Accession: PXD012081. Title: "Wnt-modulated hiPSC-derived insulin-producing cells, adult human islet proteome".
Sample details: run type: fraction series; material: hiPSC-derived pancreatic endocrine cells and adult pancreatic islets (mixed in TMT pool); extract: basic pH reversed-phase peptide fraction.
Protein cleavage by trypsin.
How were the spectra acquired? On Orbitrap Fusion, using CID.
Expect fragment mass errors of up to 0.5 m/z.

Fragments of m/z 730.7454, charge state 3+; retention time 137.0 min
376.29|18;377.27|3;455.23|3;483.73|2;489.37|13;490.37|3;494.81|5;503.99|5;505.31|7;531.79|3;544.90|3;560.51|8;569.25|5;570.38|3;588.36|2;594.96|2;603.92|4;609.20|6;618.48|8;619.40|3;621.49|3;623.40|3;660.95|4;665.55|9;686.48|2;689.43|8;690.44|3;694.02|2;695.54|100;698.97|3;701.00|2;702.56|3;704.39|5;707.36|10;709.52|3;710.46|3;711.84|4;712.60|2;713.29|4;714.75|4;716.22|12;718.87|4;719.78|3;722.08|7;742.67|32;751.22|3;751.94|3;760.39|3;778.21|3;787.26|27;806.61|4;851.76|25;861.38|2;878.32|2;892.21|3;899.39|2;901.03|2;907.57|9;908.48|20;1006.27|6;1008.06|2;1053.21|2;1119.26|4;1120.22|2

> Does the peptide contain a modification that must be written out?
Yes: a TMT 6/10/11-plex tag on the N-terminus and a TMT 6/10/11-plex tag on K15.

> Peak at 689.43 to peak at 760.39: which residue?
The gap equals 70.96 and corresponds to alanine (A), which has a residue mass of 71.04.

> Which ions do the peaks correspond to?
376.29 y1+
489.37 y2+
618.48 y3+
689.43 y4+
760.39 y5+
505.31 b2+
665.55 b9++
716.22 b10++
787.26 b12++
851.76 b13++
742.67 b11-H2O++
707.36 b10-H2O++ or b10-NH3++
907.57 y14++ or b6-H2O+
490.37 y2+ isotope
619.40 y3+ isotope
690.44 y4+ isotope

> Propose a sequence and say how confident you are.
(+229.16)-FQPPPEYQLTAAELK(+229.16)
Reliability: very strong, 99%
Also possible: none

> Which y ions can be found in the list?
y1, y2, y3, y4 and y5.